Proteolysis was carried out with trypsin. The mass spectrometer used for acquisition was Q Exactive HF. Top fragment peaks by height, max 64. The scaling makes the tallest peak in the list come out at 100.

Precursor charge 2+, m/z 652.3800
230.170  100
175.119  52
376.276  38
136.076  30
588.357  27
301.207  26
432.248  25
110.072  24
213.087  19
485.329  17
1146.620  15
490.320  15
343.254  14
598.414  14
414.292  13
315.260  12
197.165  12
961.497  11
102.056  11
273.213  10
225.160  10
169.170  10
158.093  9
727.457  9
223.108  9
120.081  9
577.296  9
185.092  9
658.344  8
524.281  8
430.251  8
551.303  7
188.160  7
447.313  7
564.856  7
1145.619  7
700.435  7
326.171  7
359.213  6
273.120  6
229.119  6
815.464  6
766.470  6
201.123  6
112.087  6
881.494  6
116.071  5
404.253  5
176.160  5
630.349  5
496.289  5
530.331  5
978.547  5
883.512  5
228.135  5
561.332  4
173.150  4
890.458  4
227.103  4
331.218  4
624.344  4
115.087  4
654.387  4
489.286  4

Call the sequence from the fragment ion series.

The precursor appears at m/z 652.3800 with charge 2+; its neutral mass is 1302.745 Da.

Here is the y series, read from the C-terminus and starting from water plus a proton (19.018):
y1 175.119: +156.101 = R
y? 577.296: +402.177 = unidentified residues
y? 890.458: +313.162 = unidentified residues
y? 961.497: +71.039 = A
Subtract the last y ion from the whole peptide (MH+): 342.26 = L/I with the terminal +229.16

b ions, from the N-terminus, starting at a proton (1.007):
b1 343.254: +342.247 = L/I with the terminal +229.16
b2 414.292: +71.038 = A
b3 485.329: +71.037 = A
b4 598.414: +113.085 = L/I
b5 727.457: +129.043 = E

Reading, N- to C-terminus: (+229.16)-LAALE[402.177]R (unresolved stretches are given as masses). Read L as L or I.

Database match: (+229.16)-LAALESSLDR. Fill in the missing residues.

402.177 Da is SSLD, whose residues add up to 402.175.
Peptide mass: 1302.735 Da (calculated).

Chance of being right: 99%
Peak identities:
  230.170 tag ion
  175.119 y1
  485.329 b3
  343.254 b1
  598.414 b4
  414.292 b2
  315.260 a1
  961.497 y9
  102.056 immonium E
  158.093 y1-NH3
  727.457 b5
  577.296 y5
  273.120 y2-NH3
  112.087 immonium R-NH3
  883.512 b7-H2O
  890.458 y8